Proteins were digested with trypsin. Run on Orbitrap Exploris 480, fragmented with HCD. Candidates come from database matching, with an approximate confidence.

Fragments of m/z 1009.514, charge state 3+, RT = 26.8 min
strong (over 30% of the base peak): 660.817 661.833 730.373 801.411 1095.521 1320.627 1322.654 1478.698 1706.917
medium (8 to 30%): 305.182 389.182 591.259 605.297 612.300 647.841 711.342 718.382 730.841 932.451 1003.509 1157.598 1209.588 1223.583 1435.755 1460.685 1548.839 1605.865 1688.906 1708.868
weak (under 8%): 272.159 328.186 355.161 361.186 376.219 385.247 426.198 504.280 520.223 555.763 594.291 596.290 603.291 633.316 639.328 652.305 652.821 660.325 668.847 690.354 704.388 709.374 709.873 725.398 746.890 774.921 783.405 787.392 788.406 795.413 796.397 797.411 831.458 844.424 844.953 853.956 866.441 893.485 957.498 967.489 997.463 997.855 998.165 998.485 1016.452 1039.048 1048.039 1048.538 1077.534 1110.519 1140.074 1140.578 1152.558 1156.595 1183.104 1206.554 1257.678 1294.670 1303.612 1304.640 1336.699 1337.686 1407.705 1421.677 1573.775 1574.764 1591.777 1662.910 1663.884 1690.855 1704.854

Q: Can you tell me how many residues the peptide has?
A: Its length is 29 residues.

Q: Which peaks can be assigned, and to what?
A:
internal-LGT 272.159
y3 305.182
b3 328.186
internal-PEQ 355.161
y4 376.219
internal-LLGT 385.247
internal-PQY 389.182
internal-APEQ 426.198
y5 504.280
internal-PQYM 520.223
internal-PQYMA 591.259
b12-H2O 2+ 596.290
y11-H2O 2+ 603.291
b12 2+ 605.297
y11 2+ 612.300
y6 633.316
y12-NH3 2+ 652.305
y12 2+ 660.817
b13 2+ 661.833
b14-H2O 2+ 709.374
b14-NH3 2+ 709.873
y13 2+ 711.342
b14 2+ 718.382
y7 730.373
y14-H2O 2+ 730.841
b15 2+ 774.921
y8-H2O 783.405
y15-H2O 2+ 787.392
y15 2+ 796.397
y8 801.411
y16-NH3 2+ 844.424
b17-H2O 2+ 844.953
b17 2+ 853.956
b8 866.441
b18-H2O 2+ 893.485
y9 932.451
b19-H2O 2+ 957.498
b9 967.489
prec-H2O 3+ 1003.509
b20-H2O 2+ 1039.048
b20 2+ 1048.039
b20 2+ isotope 1048.538
b10-H2O 1077.534
y10 1095.521
b22-H2O 2+ 1140.074
b22-NH3 2+ 1140.578
b11 1152.558
y11-NH3 1206.554
b12 1209.588
y11 1223.583
a13 1294.670
y12-NH3 1303.612
b13-H2O 1304.640
y12 1320.627
b13 1322.654
y27 2+ 1407.705
y13 1421.677
b14 1435.755
y14-H2O 1460.685
y14 1478.698
b15 1548.839
y15-H2O 1573.775
y15-NH3 1574.764
y15 1591.777
b16 1605.865
b17-H2O 1688.906
y16 1704.854
b17 1706.917

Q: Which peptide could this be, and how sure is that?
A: VIDSQSVHTQGGILLGTPQYMAPEQATGK
Chance of being right: 0.99

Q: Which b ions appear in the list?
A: b3, b8, b9, b11, b12, b13, b14, b15, b16, b17 and b20.

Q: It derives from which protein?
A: Serine/threonine protein kinase (MXAN_0871, Q1DDZ1), residues 174 to 202.